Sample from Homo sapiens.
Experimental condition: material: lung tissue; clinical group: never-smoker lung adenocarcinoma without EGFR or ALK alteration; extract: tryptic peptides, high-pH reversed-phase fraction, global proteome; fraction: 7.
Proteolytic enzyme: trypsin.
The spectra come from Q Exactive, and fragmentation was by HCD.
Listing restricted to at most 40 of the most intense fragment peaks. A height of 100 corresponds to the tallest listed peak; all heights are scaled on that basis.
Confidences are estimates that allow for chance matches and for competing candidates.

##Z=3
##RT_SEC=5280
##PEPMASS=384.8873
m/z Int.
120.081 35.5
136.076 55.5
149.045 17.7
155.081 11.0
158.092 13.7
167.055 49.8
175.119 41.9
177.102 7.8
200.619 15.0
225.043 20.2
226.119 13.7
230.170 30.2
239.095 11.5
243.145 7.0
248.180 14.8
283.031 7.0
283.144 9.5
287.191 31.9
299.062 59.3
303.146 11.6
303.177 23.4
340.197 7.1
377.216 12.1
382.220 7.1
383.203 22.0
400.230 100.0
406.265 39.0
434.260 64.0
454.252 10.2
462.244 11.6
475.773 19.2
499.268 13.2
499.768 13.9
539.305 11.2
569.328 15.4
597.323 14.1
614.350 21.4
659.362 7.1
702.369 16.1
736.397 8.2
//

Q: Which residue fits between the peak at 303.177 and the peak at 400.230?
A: Observed difference: 97.053. Matching residue: proline (P). Residue mass: 97.053.

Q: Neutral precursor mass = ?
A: Multiplying (m/z − 1.00728) by 3 gives a neutral mass of 1151.640 Da.

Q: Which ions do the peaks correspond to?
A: y1+ +R at 175.119, y3+ +GA at 303.177, y4+ +P at 400.230, y4++ at 200.619, b1+ +[+229.1629]-G at 287.191, b2+ +F at 434.260, b3+ +Y at 597.323, b4++ +R at 377.216, b6++ +PG at 454.252, y1-NH3+ at 158.092, y4-H2O+ at 382.220, y4-NH3+ at 383.203, y5-NH3+ at 539.305, y6-NH3+ at 702.369, b4-NH3+ at 736.397, a2+ at 406.265, a3+ at 569.328, internal-PG at 155.081, internal-PGA at 226.119, imm. F at 120.081, imm. Y at 136.076, tag ion at 230.170

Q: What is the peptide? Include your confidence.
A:
- [+229.1629]-GFYRPGAR	0.99

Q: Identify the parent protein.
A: Galactose-3-O-sulfotransferase 4 (GAL3ST4, Q96RP7), residues 194 to 201.

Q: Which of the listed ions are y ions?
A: y1, y3 and y4.